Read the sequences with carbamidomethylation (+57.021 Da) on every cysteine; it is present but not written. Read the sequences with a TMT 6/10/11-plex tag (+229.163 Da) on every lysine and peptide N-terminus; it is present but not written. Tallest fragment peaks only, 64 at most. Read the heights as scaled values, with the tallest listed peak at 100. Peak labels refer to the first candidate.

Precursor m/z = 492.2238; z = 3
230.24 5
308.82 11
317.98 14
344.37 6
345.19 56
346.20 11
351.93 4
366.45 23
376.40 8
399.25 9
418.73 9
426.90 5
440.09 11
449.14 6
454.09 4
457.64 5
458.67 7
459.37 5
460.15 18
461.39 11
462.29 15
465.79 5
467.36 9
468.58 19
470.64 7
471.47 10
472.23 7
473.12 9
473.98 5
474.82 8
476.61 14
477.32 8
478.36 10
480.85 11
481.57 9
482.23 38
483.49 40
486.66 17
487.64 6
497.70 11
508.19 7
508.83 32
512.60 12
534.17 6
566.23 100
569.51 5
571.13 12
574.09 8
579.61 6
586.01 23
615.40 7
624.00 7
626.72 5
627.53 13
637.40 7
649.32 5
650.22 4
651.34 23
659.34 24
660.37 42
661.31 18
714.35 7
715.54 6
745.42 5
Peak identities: 482.23: y3+ +FCR | 508.19: y7++ | 566.23: y8++ +D | 345.19: b1+ +D | 460.15: b2+ +D | 308.82: b3++ +R | 366.45: b4++ +D | 440.09: b5++ +F | 497.70: b6++ +D | 571.13: b7++ +F
What it could be:
* DDRDFDFCR 0.45
Observed mass: 1473.650 Da

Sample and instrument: Biological source: Homo sapiens. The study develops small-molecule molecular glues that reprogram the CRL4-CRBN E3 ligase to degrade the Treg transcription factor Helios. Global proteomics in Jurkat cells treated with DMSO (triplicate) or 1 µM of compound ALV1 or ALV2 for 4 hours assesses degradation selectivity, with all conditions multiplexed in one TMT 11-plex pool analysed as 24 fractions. Sample details: run type: fraction series; strain: Jurkat; material: cells; health: T-cell acute lymphoblastic leukemia cell line; time: 4 hours; tmt channels: vehicle (DMSO) x3, ALV1 1 µM, ALV2 1 µM; fraction: 14. Digestion was done with trypsin. Acquisition: CID on Orbitrap Fusion Lumos. Fragment m/z values are accurate only to about 0.5.